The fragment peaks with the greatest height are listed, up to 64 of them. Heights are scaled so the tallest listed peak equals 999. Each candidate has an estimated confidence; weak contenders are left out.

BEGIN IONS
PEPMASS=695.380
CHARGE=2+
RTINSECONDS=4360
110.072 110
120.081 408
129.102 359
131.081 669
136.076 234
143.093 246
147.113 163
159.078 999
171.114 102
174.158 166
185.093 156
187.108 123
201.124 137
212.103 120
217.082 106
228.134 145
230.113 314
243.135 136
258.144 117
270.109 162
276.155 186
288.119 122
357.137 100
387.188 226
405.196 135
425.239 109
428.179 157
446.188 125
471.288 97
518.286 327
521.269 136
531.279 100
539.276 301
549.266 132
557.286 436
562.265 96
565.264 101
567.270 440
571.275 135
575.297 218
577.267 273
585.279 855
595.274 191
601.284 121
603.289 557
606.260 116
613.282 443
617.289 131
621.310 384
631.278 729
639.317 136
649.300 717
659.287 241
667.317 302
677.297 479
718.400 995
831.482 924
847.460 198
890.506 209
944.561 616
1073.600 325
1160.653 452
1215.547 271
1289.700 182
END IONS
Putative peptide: SAASEILSILEEK 99%
Molecular formula: C60H104N14O23; Theoretical neutral mass: 1388.7399 Da; Order not fixed by the main ion series: S1-A2, S8-I9
Peak assignments:
147.11 y1
276.16 y2
405.20 y3
518.29 y4
718.40 y6
831.48 y7
944.56 y8
1073.60 y9
1160.65 y10
159.08 b2
230.11 b3
446.19 b5
129.10 y1-H2O
258.14 y2-H2O
387.19 y3-H2O
212.10 b3-H2O
428.18 b5-H2O
131.08 a2
270.11 int(ASE-H2O)
288.12 int(ASE)

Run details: Digestion of the proteins employed trypsin.